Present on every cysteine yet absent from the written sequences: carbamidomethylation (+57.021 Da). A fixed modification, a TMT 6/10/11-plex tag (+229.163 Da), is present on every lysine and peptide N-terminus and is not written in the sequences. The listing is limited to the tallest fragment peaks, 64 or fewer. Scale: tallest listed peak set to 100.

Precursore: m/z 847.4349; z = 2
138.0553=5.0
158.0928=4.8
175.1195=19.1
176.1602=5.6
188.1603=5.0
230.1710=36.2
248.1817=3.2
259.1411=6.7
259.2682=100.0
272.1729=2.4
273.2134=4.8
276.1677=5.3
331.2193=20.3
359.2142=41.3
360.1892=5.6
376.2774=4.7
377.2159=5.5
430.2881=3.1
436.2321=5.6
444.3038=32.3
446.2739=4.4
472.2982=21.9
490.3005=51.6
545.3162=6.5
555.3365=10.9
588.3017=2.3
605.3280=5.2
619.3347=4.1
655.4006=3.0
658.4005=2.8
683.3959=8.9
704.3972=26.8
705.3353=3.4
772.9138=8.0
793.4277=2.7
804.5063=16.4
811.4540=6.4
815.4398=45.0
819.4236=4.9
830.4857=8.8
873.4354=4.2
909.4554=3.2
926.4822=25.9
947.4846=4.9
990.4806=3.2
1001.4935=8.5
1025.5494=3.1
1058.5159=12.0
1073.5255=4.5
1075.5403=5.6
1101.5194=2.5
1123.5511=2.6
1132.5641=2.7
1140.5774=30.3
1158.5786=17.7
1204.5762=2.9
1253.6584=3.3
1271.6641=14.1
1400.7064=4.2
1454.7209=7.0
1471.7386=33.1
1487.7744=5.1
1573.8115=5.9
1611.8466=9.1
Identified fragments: [(175.1195, "y1"), (276.1677, "y2"), (377.2159, "y3"), (490.3005, "y4"), (605.3280, "y5"), (704.3972, "y6"), (819.4236, "y7"), (947.4846, "y8"), (1075.5403, "y9"), (359.2142, "b1"), (472.2982, "b2"), (619.3347, "b3"), (990.4806, "b6"), (1204.5762, "b8"), (158.0928, "y1-NH3"), (259.1411, "y2-NH3"), (360.1892, "y3-NH3"), (588.3017, "y5-NH3"), (1058.5159, "y9-NH3"), (1158.5786, "y10-CH4SO"), (1271.6641, "y11-CH4SO"), (555.3365, "b3-CH4SO"), (683.3959, "b4-CH4SO"), (811.4540, "b5-CH4SO"), (926.4822, "b6-CH4SO"), (1025.5494, "b7-CH4SO"), (1140.5774, "b8-CH4SO"), (1253.6584, "b9-CH4SO"), (1400.7064, "b10-H2O"), (331.2193, "a1"), (444.3038, "a2"), (815.4398, "prec-CH4SO^2"), (230.1710, "cleaved tag")]
Candidate peptides:
* EIM[Oxidation]QQDVDITTR (almost certain)
Monoisotopic mass: 1692.8555 Da
Mass error: -0.2 ppm
Share of listed intensity explained: 63%
Cleavages seen: 11 of 11
Protein match: Uncharacterized protein YraE (yraE, O06011)
Residues: 39-50
Residues whose order the peaks leave open: none

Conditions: The analysed material came from Bacillus subtilis PY79. Recorded for this sample: strain: PY79; material: mature spores; extract: high pH reversed-phase peptide fraction; fraction: 1. The peptides come from proteins digested with trypsin. Measurements were performed with Orbitrap Fusion as the instrument.